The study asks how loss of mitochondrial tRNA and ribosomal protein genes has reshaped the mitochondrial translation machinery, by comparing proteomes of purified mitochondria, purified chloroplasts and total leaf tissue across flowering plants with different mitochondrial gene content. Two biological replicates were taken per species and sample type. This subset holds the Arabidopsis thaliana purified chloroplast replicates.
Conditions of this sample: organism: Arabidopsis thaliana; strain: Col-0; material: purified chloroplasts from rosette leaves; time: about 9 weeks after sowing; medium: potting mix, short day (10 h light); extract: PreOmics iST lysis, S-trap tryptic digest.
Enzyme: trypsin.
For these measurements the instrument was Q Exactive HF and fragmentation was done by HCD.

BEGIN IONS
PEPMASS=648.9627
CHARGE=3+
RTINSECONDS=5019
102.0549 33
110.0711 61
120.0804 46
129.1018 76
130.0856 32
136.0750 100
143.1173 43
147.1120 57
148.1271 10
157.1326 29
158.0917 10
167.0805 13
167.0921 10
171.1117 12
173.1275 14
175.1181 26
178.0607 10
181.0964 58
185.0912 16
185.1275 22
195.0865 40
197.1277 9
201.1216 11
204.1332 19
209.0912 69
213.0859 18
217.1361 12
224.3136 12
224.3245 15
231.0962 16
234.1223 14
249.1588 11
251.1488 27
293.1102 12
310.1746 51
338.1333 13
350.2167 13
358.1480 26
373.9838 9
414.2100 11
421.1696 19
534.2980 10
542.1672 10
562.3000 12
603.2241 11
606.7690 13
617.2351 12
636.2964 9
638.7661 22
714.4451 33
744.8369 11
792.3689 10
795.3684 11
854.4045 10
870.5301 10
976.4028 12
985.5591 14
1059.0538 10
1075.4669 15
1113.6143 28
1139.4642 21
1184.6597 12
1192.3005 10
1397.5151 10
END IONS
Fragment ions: {"147.11": "y1", "310.17": "y2", "976.40": "y7", "1139.46": "y8", "638.77": "y9++", "744.84": "y11++", "795.37": "y12++", "129.10": "y1-H2O", "130.09": "y1-NH3", "636.30": "y5-CH4SO", "1075.47": "y8-CH4SO", "606.77": "y9-CH4SO++", "209.09": "b2-H2O", "338.13": "b3-H2O", "102.05": "a1", "350.22": "int. VLH", "414.21": "int. LHY", "110.07": "imm H", "120.08": "imm F", "136.08": "imm Y"}
Proposed sequence: EPETVLHYEFM(ox)QDYK
Assignment confidence: 0.99
Mods: oxidation on M11 | Matched intensity: 48% | Bonds covered: 7 of 14 | Observed mass: 1943.866 Da